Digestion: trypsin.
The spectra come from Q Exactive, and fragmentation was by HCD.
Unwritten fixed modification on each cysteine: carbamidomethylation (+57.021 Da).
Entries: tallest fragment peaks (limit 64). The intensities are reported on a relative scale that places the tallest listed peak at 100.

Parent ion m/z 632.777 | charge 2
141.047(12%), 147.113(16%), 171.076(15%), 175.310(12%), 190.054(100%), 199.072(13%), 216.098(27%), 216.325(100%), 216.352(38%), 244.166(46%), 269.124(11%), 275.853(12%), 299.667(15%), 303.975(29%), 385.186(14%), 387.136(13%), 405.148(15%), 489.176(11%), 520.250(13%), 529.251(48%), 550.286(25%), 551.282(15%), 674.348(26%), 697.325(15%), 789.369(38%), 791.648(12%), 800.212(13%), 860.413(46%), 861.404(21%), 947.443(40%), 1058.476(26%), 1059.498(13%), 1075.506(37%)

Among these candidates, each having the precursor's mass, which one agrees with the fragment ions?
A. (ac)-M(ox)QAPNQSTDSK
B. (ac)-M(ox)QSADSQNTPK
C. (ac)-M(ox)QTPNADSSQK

It is B, (ac)-M(ox)QSADSQNTPK.

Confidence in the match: high
Peak assignments: y1 (147.113), y2 (244.166), y6 (674.348), y7 (789.369), y8 (860.413), y9 (947.443), y10 (1075.506), b1 (190.054), b3 (405.148), y10-NH3 (1058.476), y10-H2O^2 (529.251), b3-H2O (387.136), internal-QS (216.098)